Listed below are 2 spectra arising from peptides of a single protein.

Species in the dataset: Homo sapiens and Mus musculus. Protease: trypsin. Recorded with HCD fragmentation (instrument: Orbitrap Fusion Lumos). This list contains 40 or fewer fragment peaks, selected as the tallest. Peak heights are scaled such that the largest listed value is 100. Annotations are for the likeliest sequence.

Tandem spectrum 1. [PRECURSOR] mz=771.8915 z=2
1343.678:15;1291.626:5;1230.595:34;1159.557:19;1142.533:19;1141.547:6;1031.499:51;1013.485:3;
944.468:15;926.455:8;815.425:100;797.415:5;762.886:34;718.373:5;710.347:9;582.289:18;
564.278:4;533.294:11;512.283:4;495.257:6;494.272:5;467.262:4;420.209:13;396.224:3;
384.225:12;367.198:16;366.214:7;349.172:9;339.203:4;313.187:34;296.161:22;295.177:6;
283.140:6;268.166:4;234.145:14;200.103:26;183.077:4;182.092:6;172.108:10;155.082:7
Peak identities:
234.145: y(2)
349.172: y(3)
420.209: y(4)
533.294: y(5)
718.373: y(7)
815.425: y(8)
944.468: y(9)
1031.499: y(10)
1159.557: y(11)
1230.595: y(12)
1343.678: y(13)
200.103: b(2)
313.187: b(3)
384.225: b(4)
512.283: b(5)
797.415: y(8)-H2O
926.455: y(9)-H2O
1013.485: y(10)-H2O
1141.547: y(11)-H2O
1142.533: y(11)-NH3
182.092: b(2)-H2O
183.077: b(2)-NH3
295.177: b(3)-H2O
296.161: b(3)-NH3
366.214: b(4)-H2O
367.198: b(4)-NH3
494.272: b(5)-H2O
495.257: b(5)-NH3
582.289: b(6)-NH3
710.347: b(7)-H2O
1291.626: b(13)-H2O
172.108: a(2)
762.886: p-H2O²⁺
155.082: internal PG
283.140: internal PGQ
396.224: internal PGQL
467.262: internal PGQLA
Peptide: QALAQSEPGQLADSK (prob. 99%)

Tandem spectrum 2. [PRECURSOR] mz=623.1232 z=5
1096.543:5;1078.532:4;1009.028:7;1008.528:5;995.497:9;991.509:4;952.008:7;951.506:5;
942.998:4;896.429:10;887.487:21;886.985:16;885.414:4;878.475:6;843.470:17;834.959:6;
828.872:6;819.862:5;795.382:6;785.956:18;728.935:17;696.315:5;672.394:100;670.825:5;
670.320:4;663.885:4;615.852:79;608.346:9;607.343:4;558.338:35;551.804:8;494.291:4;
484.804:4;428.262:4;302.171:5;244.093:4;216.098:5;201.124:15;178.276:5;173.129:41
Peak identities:
428.262: y(7)²⁺
484.804: y(8)²⁺
558.338: y(9)²⁺
615.852: y(10)²⁺
672.394: y(11)²⁺
728.935: y(12)²⁺
785.956: y(13)²⁺
843.470: y(14)²⁺
886.985: y(15)²⁺
951.506: y(16)²⁺
1008.528: y(17)²⁺
201.124: b(2)
302.171: b(3)
896.429: b(8)
995.497: b(9)
1096.543: b(10)
670.320: b(12)²⁺
607.343: y(10)-NH3²⁺
663.885: y(11)-NH3²⁺
834.959: y(14)-NH3²⁺
878.475: y(15)-NH3²⁺
942.998: y(16)-NH3²⁺
1078.532: b(10)-H2O
819.862: b(15)-NH3²⁺
173.129: a(2)
216.098: internal TN
244.093: internal NE
670.825: b(12)²⁺+i
887.487: y(15)²⁺+i
952.008: y(16)²⁺+i
1009.028: y(17)²⁺+i
Peptide: SLTPHISC[+57.0215]VTNESDNLLDFLPDRLRAK (prob. 99%)

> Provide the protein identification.
DNA annealing helicase and endonuclease ZRANB3 (ZRANB3, Q5FWF4, Homo sapiens).

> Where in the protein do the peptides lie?
SLTPHISCVTNESDNLLDFLPDRLRAK (10-36), QALAQSEPGQLADSK (687-701).

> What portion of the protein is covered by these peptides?
Coverage 4% (42/1079 residues).